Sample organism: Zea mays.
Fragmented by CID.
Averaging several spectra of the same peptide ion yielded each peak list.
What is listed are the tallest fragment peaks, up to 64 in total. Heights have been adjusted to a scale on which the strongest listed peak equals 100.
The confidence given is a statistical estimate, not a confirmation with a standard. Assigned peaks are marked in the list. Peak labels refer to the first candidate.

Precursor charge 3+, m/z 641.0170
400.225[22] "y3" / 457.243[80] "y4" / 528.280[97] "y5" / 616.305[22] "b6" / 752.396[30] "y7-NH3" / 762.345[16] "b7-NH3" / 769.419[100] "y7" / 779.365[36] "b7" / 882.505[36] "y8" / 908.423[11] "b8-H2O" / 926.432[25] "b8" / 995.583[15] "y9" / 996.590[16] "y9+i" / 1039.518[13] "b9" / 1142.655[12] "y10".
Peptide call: VASMLNYFLLQLAGPQR
Assignment confidence: confident
Could also be: nothing close
Chemical formula: C88H141N23O23S; Bonds covered: 8 of 16; Residues the ladder does not order: V1-N6, Q11-L12, P15-R17